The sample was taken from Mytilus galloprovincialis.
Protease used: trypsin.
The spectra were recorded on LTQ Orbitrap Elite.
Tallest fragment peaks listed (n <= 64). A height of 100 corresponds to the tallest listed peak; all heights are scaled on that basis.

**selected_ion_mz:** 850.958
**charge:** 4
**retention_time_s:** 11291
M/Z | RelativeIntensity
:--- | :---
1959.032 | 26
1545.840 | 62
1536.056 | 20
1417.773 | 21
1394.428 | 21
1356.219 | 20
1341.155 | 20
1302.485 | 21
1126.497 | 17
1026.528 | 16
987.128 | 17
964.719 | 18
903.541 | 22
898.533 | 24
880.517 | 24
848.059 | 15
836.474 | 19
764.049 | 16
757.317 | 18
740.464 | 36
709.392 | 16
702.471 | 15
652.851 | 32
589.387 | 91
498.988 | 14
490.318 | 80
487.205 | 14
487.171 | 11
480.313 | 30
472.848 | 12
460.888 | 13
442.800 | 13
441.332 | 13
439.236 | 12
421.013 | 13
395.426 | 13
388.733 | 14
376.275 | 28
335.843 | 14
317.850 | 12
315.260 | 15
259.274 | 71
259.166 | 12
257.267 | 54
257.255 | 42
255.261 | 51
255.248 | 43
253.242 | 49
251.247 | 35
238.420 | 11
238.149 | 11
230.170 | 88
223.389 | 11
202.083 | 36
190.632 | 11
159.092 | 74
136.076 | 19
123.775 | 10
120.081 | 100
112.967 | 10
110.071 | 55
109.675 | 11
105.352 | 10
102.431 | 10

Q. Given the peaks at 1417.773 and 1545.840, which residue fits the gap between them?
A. That is a gap of 128.067, so it matches glutamine (Q) (residue mass 128.059).

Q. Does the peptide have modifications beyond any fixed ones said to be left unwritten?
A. Yes. Modification list: a TMT 6/10/11-plex tag on the N-terminus and a TMT 6/10/11-plex tag on K25.

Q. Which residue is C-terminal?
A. Lysine (K).

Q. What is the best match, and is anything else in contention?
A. (tmt)-LHFLASPGDHLQFTEEWFISNIVNK(tmt)
Confidence: 99%

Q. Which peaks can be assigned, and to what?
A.
- H immonium, 110.071
- F immonium, 120.081
- W immonium, 159.092
- int. SN, 202.083
- tag ion, 230.170
- a1, 315.260
- y1, 376.275
- b2, 480.313
- y2, 490.318
- y3, 589.387
- b10(2+), 652.851
- y4, 702.471
- b11(2+), 709.392
- b4, 740.464
- b6-H2O, 880.517
- b6, 898.533
- y6, 903.541
- b16(2+), 1026.528
- b11, 1417.773
- b12, 1545.840

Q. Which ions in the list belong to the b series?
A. b2, b4, b6, b10, b11, b12 and b16.

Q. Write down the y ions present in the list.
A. y1, y2, y3, y4 and y6.

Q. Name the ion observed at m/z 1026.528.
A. m/z 1026.528 is identified as b16(2+), representing the first 16 residues (LHFLASPGDHLQFTEE), charge 2+.